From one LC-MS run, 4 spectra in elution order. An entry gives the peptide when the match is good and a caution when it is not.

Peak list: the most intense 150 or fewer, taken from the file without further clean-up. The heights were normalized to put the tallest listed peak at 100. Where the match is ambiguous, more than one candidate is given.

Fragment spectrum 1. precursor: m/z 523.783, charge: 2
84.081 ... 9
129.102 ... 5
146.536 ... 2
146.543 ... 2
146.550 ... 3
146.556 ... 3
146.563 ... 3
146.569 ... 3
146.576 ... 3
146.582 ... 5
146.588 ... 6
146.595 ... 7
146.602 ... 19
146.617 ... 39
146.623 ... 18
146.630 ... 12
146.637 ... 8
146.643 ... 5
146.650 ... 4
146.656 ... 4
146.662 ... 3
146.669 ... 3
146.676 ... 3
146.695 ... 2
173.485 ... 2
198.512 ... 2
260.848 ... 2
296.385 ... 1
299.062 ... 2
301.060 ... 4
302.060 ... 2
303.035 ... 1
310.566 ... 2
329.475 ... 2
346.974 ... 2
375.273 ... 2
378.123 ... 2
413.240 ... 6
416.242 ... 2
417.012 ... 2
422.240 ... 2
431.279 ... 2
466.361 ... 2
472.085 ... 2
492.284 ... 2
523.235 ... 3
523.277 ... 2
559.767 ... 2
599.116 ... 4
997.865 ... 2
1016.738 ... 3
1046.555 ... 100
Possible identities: unassigned

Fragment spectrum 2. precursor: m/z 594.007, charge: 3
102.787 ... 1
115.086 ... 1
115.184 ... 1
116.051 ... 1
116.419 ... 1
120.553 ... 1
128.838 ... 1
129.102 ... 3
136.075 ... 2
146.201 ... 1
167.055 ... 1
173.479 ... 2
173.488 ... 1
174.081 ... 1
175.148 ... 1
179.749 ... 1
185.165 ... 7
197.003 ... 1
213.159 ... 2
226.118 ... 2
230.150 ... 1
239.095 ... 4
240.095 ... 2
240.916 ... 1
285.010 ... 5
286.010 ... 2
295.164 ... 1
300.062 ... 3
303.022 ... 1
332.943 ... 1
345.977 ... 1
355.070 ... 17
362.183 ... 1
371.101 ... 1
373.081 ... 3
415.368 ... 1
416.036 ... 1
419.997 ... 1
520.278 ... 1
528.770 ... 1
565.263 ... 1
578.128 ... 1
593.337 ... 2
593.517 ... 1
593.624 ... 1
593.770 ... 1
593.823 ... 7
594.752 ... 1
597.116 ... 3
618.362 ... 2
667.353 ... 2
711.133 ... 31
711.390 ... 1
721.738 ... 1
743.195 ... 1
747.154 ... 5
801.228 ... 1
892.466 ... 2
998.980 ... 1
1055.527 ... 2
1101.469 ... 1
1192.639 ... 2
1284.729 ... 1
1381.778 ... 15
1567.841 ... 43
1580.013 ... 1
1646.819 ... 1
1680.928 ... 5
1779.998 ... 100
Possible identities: no confident match

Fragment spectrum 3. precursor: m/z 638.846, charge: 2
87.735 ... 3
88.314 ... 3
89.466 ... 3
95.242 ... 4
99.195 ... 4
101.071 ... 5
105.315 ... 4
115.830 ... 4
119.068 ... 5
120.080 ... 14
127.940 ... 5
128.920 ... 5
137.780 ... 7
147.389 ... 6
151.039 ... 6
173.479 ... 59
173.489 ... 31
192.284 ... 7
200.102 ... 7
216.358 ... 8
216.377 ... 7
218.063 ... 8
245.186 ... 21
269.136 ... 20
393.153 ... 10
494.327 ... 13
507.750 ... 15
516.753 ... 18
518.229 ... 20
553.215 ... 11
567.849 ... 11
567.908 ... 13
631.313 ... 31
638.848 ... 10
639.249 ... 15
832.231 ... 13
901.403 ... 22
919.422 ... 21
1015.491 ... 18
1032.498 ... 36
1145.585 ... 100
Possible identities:
1) M[Oxidation]LQEISNSLLI | fairly confident
Molecular formula: C55H97N13O19S
Explained peaks: 101.071 (immonium Q), 245.186 (y2), 518.229 (b4), 631.313 (b5), 638.848 (p 2+), 901.403 (b8-H2O), 919.422 (b8), 1032.498 (b9), 1145.585 (b10)

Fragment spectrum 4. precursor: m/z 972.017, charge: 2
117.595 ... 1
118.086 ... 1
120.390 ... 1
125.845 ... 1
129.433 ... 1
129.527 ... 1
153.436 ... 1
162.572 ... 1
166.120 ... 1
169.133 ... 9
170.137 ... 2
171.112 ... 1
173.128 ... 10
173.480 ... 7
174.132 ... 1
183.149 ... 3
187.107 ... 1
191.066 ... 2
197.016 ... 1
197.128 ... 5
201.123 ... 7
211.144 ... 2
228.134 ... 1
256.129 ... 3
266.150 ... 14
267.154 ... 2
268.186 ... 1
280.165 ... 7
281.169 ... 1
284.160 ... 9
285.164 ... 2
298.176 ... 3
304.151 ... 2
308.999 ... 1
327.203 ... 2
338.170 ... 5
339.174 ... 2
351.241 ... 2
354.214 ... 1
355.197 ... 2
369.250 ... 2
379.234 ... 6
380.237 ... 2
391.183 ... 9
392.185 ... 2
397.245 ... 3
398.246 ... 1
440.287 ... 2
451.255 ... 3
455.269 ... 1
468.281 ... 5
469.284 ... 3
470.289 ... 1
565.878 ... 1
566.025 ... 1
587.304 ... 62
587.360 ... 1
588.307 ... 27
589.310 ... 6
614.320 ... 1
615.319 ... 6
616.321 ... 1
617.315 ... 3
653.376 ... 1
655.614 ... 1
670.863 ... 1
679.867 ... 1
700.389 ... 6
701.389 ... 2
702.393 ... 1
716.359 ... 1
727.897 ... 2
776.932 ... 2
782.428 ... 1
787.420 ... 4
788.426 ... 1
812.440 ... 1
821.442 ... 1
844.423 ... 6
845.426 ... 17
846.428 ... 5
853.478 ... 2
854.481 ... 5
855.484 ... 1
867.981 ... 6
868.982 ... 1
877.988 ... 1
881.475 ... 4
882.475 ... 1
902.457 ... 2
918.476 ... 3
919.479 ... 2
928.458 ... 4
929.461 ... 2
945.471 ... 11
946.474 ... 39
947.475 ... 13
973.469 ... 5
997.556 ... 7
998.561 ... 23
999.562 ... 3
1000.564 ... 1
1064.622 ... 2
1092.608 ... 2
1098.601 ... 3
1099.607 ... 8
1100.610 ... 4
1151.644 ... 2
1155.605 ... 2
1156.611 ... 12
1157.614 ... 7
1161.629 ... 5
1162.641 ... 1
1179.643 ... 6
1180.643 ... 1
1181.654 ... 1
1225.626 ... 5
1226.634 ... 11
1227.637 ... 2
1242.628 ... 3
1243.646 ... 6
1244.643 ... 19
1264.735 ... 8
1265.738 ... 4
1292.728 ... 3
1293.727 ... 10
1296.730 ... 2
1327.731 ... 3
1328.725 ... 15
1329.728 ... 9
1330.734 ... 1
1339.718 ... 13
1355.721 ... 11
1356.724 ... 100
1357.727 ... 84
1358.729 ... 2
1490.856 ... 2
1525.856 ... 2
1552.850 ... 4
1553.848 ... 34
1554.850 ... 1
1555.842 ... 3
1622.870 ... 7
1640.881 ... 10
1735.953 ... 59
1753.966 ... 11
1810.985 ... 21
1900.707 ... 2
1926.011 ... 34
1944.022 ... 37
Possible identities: none found

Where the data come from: The sample was taken from Homo sapiens. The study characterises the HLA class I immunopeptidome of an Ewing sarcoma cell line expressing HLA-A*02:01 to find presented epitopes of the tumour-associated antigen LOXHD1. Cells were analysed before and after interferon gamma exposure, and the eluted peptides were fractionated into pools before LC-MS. Conditions of this sample: run type: fraction series; strain: SK-N-MC expressing HLA-A*02:01; material: cells; health: Ewing sarcoma; treatment: untreated; extract: HLA class I peptides (bb7.2 immunoprecipitation); fraction: 4. Protease treatment was omitted before the peptides were measured. MS/MS acquired on Orbitrap Fusion.